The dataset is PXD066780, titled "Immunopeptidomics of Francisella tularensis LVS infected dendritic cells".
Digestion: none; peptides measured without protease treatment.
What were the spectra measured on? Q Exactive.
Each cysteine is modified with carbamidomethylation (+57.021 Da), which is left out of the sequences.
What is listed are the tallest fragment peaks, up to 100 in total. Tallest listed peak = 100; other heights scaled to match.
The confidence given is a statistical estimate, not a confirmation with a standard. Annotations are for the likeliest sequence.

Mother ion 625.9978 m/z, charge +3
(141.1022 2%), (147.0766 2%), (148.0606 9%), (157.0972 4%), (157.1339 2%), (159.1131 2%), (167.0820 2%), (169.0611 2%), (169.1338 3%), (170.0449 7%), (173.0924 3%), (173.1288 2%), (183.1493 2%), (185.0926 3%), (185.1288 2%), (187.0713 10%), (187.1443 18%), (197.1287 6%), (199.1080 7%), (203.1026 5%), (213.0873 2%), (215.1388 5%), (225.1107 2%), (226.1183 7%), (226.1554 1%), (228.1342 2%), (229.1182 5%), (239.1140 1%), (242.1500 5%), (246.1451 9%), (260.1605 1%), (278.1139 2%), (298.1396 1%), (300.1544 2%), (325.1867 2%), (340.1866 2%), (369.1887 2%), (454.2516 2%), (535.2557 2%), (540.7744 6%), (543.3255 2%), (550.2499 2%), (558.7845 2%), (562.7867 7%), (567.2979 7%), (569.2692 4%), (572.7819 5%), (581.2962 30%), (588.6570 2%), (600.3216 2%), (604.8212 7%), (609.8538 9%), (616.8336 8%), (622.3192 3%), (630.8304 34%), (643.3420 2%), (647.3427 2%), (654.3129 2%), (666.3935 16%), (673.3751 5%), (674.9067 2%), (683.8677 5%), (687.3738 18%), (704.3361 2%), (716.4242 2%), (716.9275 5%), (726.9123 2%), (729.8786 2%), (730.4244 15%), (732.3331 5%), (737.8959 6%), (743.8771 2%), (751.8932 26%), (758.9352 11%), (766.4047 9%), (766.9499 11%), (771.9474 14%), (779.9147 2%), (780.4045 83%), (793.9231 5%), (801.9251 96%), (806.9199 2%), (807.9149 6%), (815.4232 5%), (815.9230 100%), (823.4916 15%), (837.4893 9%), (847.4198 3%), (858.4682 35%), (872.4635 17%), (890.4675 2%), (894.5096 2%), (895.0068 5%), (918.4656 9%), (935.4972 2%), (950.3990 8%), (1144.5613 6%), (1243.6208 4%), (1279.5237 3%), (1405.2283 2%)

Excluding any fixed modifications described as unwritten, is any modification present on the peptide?
Negative.

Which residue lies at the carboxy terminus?
N = asparagine.

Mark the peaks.
y2 = 246.1451; b2 = 157.0972; b8 = 935.4972; b10^2 = 581.2962; b11^2 = 630.8304; b12^2 = 687.3738; b13^2 = 751.8932; b14^2 = 780.4045; b15^2 = 815.9230; b16^2 = 872.4635; y2-18 = 228.1342; y2-17 = 229.1182; y3-17 = 300.1544; b7-17 = 847.4198; b8-17 = 918.4656; b10-17 = 1144.5613; b10-17^2 = 572.7819; b11-17 = 1243.6208; b11-17^2 = 622.3192; b15-18^2 = 806.9199; internal-AI-28 = 157.1339; internal-EG-18 = 169.0611; internal-AI = 185.1288; internal-EG = 187.0713; internal-GAI = 242.1500; internal-APE = 298.1396

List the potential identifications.
VGTRRYMAPEVLEGAIN, firm

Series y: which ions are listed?
y2.

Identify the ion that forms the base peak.
Peak m/z 815.9230 -> b15^2: the first 15 residues (VGTRRYMAPEVLEGA), charge 2+.